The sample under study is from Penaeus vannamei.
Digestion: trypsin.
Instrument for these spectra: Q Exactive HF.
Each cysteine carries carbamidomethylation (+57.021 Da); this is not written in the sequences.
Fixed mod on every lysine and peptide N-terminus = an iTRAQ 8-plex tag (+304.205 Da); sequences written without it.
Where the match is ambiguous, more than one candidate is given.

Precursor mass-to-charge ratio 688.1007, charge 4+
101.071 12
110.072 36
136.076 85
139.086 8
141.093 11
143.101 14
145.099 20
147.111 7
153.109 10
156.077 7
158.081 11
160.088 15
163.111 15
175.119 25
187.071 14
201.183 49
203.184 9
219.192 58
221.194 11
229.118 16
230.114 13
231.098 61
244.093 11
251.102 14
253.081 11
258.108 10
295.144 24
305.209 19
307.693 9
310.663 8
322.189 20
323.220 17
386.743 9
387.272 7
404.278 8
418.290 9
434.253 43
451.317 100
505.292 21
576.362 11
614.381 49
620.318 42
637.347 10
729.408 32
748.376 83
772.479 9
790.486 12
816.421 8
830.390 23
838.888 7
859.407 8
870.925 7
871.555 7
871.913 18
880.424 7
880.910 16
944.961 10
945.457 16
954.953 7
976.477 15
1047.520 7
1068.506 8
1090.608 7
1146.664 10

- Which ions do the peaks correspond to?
  451.317: y1, 614.381: y2, 307.693: y2^2+, 729.408: y3, 1090.608: y6, 816.421: y11^2+, 944.961: y14^2+, 434.253: b1, 505.292: b2, 620.318: b3, 748.376: b4, 976.477: b6, 1047.520: b7, 830.390: b13^2+, 880.910: b14^2+, 1068.506: b17^2+, 871.913: b14-H2O^2+, 187.071: int AD, 229.118: int ID, 231.098: int ET, 244.093: int DQ, 258.108: int DAA, 101.071: imm Q, 110.072: imm H, 136.076: imm Y, 945.457: y14^2+ isotope

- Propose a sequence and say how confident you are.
  EADQIDAATSSHETFLDYK (prob. 99%)

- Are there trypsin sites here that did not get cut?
  Missed sites: 0.

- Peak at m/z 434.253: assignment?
  The ion b1 accounts for m/z 434.253: the first residue (E), charge 1+.

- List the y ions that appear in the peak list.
  y1, y2, y3, y6, y11 and y14.